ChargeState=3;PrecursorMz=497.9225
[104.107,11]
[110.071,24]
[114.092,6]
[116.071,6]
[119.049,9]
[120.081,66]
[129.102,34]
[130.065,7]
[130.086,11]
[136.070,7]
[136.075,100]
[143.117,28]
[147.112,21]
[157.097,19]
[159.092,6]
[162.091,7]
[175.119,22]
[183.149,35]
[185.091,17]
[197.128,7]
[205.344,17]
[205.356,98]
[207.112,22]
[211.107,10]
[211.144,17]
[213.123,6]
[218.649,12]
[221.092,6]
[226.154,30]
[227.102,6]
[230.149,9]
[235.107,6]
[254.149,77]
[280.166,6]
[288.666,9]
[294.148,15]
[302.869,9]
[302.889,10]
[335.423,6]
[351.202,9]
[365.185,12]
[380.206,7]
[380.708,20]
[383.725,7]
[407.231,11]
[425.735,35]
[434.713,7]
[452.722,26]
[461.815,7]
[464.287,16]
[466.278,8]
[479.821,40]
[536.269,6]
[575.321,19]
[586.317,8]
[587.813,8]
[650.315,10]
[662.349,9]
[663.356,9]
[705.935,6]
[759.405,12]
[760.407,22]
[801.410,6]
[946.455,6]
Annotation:
| m/z | ion |
|---|---|
| 147.112 | y(1) +K |
| 294.148 | y(2) +M(+15.99) |
| 407.231 | y(3) +I |
| 536.269 | y(4) +E |
| 650.315 | y(5) +N |
| 254.149 | b(2) +(+26.02)-VQ |
| 351.202 | b(3) +P |
| 464.287 | b(4) +I |
| 129.102 | y(1)-H2O |
| 130.086 | y(1)-NH3 |
| 230.149 | y(2)-CH4SO |
| 586.317 | y(5)-CH4SO |
| 801.410 | y(8)-CH4SO |
| 226.154 | a(2) |
| 136.075 | imm. Y |
Assignment: (+26.02)-VQPIYGGTNEIM(+15.99)K 90%
PTMs: an acetaldehyde adduct on the N-terminus and oxidation on M12; Monoisotopic mass: 1490.7439 Da; Mass error: +1.2 ppm; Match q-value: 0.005; Source protein: Long-chain specific acyl-CoA dehydrogenase, mitochondrial (Acadl, P51174); Neutral mass: 1490.746 Da

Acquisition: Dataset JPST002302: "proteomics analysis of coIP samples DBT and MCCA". The sample originates from Mus musculus. Sample conditions: genotype: wild type; treatment: IgG control pull-down. Protease used: trypsin. MS instrument: Q Exactive | fragmentation: HCD.